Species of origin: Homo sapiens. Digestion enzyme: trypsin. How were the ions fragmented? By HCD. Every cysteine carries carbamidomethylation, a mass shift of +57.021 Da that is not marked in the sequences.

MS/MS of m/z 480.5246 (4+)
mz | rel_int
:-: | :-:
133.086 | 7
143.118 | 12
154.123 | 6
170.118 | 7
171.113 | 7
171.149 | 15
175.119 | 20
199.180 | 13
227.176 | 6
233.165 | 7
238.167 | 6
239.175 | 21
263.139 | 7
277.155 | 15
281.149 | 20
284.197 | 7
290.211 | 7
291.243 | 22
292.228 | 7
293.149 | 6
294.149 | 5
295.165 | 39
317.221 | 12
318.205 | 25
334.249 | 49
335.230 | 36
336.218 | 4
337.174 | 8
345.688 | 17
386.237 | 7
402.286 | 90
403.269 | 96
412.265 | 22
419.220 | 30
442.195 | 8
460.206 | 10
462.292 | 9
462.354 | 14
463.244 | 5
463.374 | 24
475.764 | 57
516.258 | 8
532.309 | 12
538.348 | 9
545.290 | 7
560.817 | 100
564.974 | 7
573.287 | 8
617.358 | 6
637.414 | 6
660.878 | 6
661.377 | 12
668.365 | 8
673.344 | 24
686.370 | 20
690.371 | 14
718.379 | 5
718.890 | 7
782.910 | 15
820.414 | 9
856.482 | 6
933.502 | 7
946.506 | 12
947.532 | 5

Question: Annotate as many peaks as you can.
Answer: 175.119 y1 | 199.180 a2 | 227.176 b2 | 284.197 int(LGI) | 337.174 y5-NH3++ | 345.688 y5++ | 419.220 y6++ | 460.206 int(KEDS) | 475.764 y7++ | 516.258 int(PFRD) | 532.309 y8++ | 560.817 y9++ | 564.974 y14+++ | 617.358 y10++ | 660.878 y11++ | 668.365 b6-H2O | 673.344 y5-NH3 | 686.370 b6 | 690.371 y5 | 782.910 y13++ | 820.414 y6-NH3 | 856.482 b8 | 933.502 y7-NH3

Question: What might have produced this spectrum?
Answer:
- IIKEDSLGILFPFRDR, near certain, 99%